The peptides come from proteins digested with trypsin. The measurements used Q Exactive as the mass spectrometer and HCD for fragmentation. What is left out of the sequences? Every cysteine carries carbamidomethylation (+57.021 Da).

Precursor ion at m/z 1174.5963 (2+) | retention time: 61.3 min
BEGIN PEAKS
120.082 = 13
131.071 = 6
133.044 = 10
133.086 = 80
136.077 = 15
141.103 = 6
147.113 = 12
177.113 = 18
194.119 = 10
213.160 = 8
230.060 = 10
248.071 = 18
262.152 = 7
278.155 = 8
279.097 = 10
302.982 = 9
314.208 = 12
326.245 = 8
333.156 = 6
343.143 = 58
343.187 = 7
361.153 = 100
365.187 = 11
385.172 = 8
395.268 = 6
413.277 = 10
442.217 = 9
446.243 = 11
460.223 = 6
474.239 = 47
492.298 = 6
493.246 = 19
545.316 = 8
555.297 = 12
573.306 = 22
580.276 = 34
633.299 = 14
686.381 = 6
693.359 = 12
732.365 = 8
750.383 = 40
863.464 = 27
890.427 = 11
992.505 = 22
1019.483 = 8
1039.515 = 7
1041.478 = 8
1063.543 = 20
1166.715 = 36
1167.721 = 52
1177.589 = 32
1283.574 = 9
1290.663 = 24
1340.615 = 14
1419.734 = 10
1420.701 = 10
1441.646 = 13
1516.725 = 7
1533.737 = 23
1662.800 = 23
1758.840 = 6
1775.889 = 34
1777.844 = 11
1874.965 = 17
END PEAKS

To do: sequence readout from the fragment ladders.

Neutral mass 2347.178 Da (precursor m/z 1174.5963, 2+).

Starting from water plus a proton (19.018), the y series reads from the C-terminus:
y1 147.113: +128.095 = K
y2 278.155: +131.042 = M
y3 365.187: +87.032 = S
y(n) 493.246: +128.059 = a gap consistent with Q, or A + G
y(n) 580.276: +87.030 = S
y(n) 693.359: +113.083 = L/I
y(n) 750.383: +57.024 = G
y(n) 863.464: +113.081 = L/I
y(n) 992.505: +129.041 = E
y(n) 1063.543: +71.038 = A
y(n) 1177.589: +114.046 = N
y(n) 1290.663: +113.074 = L/I
y(n) 1533.737: +243.074 = a gap consistent with D + Q, or E + N
From: last y ion; to: whole peptide (MH+); difference: 814.45 = an unread stretch

b ions, from the N-terminus, starting at a proton (1.007):
b2 248.071: +247.064 = a gap consistent with C(+57.02) + S
b3 361.153: +113.082 = L/I
b4 474.239: +113.086 = L/I
b5 573.306: +99.067 = V
b6 686.381: +113.075 = L/I

b 686.381 plus y 1533.737 differs from the neutral mass plus two protons by 129.07 = E

These singly charged ions give only part of the sequence: {247.064}LLVLE{243.074}LNAELGLS{128.059}SMK. Mass does not tell L from I, so L stands for either.

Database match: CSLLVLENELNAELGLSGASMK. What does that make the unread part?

C(+57.02)S accounts for the 247.064 gap (calc. 247.063).
NE accounts for the 243.074 gap (calc. 243.086).
GA accounts for the 128.059 gap (calc. 128.059).
Calculated mass 2347.176 Da; observed 2347.178 Da.

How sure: high, 99%
Identified fragments: 361.15: b3 | 343.14: b3-H2O | 474.24: b4 | 750.38: y8 | 1775.89: y17 | 580.28: y6 | 1177.59: y12 | 863.46: y9 | 1290.66: y13 | 1533.74: y15 | 1662.80: y16 | 573.31: b5 | 992.51: y10 | 1063.54: y11 | 493.25: y5 | 248.07: b2 | 1874.97: y18 | 693.36: y7 | 314.21: int(SLL) | 555.30: b5-H2O | 147.11: y1 | 365.19: y3 | 446.24: a4 | 133.04: a1 | 1419.73: y14 | 230.06: b2-H2O | 413.28: int(SLLV) | 326.25: int(LLV) | 1041.48: b9-NH3 | 732.37: y8-H2O | 213.16: int(LV) | 278.16: y2 | 1516.73: y15-NH3 | 1758.84: y17-NH3 | 686.38: b6 | 333.16: a3